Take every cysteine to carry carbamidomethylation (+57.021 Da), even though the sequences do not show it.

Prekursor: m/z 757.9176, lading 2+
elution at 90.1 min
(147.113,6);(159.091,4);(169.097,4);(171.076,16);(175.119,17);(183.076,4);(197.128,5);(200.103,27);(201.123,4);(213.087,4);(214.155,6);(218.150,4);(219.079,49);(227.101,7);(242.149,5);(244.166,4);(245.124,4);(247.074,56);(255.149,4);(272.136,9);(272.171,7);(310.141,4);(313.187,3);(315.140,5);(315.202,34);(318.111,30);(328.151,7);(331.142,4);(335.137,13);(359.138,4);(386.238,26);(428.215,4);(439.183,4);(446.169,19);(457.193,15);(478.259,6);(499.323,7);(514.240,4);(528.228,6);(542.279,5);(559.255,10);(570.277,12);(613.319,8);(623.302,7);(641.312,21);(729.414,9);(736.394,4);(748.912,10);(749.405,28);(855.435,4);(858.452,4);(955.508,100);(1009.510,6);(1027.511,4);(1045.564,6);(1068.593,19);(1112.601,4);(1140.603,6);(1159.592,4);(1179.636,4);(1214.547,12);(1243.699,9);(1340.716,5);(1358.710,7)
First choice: RDVVGNDVATILSR - very high
Modifications: none; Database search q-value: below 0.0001; Precursor neutral mass: 1513.821 Da; Order not shown by the fragments: G5-V8, A9-T10, L12-S13
Identified fragments:
* 175.119 = y1
* 1045.564 = y10
* 1243.699 = y12
* 1358.710 = y13
* 272.136 = b2
* 855.435 = b8
* 428.215 = b8++
* 1027.511 = b10
* 1140.603 = b11
* 1340.716 = b13
* 245.124 = y2-NH3
* 1009.510 = b10-H2O
* 1112.601 = a11
* 748.912 = precursor-H2O++
* 749.405 = precursor-NH3++

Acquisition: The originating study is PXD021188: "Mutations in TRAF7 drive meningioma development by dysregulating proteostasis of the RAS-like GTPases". The specimen is from Homo sapiens. Sample details: material: primary meningeal cells; extract: tryptic digest, total proteome. Protease for the digest: trypsin. These spectra were measured on Q Exactive HF.